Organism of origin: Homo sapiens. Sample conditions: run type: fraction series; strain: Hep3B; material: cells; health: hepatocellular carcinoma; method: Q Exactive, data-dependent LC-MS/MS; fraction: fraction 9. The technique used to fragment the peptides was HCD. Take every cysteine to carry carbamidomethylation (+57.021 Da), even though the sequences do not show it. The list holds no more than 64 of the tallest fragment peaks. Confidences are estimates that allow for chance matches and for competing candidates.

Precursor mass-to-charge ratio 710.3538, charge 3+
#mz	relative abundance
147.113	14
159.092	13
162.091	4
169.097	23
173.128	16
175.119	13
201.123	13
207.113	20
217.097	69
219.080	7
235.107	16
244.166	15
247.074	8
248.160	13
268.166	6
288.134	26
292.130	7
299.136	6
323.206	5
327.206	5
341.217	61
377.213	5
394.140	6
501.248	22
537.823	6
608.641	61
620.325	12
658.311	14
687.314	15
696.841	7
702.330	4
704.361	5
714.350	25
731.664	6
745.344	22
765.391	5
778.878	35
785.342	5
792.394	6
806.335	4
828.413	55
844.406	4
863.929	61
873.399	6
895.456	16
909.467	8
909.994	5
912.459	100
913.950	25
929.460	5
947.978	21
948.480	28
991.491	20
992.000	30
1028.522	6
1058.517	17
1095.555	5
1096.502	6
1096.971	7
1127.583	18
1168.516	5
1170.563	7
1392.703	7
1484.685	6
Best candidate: FSAPAVETRPSIWGECPPK
Certainty: 99%
Calculated monoisotopic mass: 2128.0412 Da
Matched intensity: 73%
Bonds covered: 14 of 18
Annotated peaks:
147.113 y1
159.092 imm W
169.097 int AP
173.128 int SI-CO
201.123 int SI
207.113 a2
217.097 b2-H2O
235.107 b2
244.166 y2
268.166 int PAV
288.134 b3-H2O
323.206 y3-H2O
341.217 y3
501.248 y4
608.641 y16(3+)
620.325 b12-NH3(2+)
687.314 y6
714.350 y12(2+)
778.878 y13(2+)
828.413 y14(2+)
863.929 y15(2+)
873.399 y7
912.459 y16(2+)
947.978 y17(2+)
948.480 y17(2+) iso1
991.491 y18(2+)
992.000 y18(2+) iso1
1170.563 y10